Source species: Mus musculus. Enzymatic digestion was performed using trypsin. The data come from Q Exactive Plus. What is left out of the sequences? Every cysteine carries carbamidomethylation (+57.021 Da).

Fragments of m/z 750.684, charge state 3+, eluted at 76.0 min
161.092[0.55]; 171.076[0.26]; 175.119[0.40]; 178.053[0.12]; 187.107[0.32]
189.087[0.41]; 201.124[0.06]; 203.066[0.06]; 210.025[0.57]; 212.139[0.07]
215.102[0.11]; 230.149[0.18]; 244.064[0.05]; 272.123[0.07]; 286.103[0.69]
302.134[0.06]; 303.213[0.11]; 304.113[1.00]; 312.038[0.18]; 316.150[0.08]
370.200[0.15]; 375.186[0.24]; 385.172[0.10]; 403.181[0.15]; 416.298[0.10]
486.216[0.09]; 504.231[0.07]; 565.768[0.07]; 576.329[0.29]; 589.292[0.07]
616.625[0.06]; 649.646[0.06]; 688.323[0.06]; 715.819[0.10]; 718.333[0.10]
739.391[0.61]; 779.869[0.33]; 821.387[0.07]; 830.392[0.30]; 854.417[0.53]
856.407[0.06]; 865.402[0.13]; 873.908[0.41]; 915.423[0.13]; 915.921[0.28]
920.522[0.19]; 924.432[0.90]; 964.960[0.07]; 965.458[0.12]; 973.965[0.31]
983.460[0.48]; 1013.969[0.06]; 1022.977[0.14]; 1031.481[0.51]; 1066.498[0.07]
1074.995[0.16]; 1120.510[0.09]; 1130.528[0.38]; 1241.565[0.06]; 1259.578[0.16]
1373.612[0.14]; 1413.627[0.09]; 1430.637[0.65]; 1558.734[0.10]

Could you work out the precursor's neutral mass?
The neutral mass is 2249.030 Da, from (m/z − 1.00728) × 3.

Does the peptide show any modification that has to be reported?
None.

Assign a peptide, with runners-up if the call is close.
TSDVTSTKGNEFEDYCLKR
Confidence: very high, 99%

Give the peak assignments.
- a2+, 161.092
- b2-H2O+, 171.076
- y1+, 175.119
- int(DV-CO), 187.107
- b2+, 189.087
- int(VT), 201.124
- int(SD), 203.066
- int(TK-H2O), 212.139
- int(DV), 215.102
- int(TK), 230.149
- b3-H2O+, 286.103
- int(SDV), 302.134
- y2+, 303.213
- b3+, 304.113
- int(DVT), 316.150
- y5++, 370.200
- a4+, 375.186
- b4-H2O+, 385.172
- b4+, 403.181
- y3+, 416.298
- b5-H2O+, 486.216
- b5+, 504.231
- y8++, 565.768
- y4+, 576.329
- y16+++, 649.646
- y11++, 715.819
- y5+, 739.391
- y12++, 779.869
- y13-H2O++, 821.387
- y13++, 830.392
- y6+, 854.417
- y14-NH3++, 865.402
- y14++, 873.908
- y15-H2O++, 915.423
- y15-NH3++, 915.921
- y15++, 924.432
- y16-H2O++, 964.960
- y7-H2O+, 965.458
- y16++, 973.965
- y7+, 983.460
- y17++, 1031.481
- y18++, 1074.995
- b11+, 1120.510
- y8+, 1130.528
- y9-H2O+, 1241.565
- y9+, 1259.578
- y10+, 1373.612
- y11+, 1430.637
- y12+, 1558.734